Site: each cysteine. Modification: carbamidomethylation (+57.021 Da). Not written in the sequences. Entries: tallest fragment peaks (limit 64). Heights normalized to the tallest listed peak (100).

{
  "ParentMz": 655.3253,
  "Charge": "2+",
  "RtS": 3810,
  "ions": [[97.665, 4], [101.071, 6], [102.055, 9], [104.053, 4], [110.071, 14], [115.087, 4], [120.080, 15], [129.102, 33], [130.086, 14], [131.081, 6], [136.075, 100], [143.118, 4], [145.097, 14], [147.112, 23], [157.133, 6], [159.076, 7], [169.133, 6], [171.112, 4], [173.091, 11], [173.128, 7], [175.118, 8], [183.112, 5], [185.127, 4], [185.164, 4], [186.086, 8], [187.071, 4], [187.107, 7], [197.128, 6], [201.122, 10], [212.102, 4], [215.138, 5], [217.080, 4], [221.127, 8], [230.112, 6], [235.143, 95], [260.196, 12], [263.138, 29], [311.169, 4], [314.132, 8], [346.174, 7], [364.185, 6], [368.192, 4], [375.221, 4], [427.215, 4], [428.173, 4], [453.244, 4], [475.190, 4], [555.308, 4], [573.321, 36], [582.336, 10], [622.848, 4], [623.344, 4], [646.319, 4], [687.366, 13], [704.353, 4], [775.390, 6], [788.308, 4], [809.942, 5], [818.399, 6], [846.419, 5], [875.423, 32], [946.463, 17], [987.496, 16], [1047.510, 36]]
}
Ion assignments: y1 +K = 147.112 | y2 +L = 260.196 | y3 +D = 375.221 | y5 +PT = 573.321 | y6 +N = 687.366 | y7 +M = 818.399 | y8 +G = 875.423 | y9 +A = 946.463 | y10 +T = 1047.510 | b2 +YV = 263.138 | b3 +T = 364.185 | y1-18 = 129.102 | y1-17 = 130.086 | y5-18 = 555.308 | b3-18 = 346.174 | a2 = 235.143 | precursor-18^2 = 646.319 | internal TA-28 = 145.097 | internal TA = 173.091 | internal VT-28 = 173.128 | internal VT-18 = 183.112 | internal VT = 201.122 | internal NP = 212.102 | internal TD = 217.080 | internal TAG = 230.112 | internal PTD = 314.132 | internal PTDL = 427.215 | internal NPTD = 428.173 | M immonium = 104.053 | Y immonium = 136.075
Best candidate: YVTAGMNPTDLK, 99%
PTMs: none; Calculated monoisotopic mass: 1308.6384 Da; Precursor mass error: -1.8 ppm; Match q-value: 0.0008; Precursor neutral mass: 1308.636 Da; Stretches of unproven order: Y1-V2, P8-T9

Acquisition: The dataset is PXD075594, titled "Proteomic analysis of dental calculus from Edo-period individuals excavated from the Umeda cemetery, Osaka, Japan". Sample conditions: organism: Homo sapiens; material: dental calculus (archaeological). Protease for the digest: trypsin. Instrument: Q Exactive Plus (fragmentation by HCD).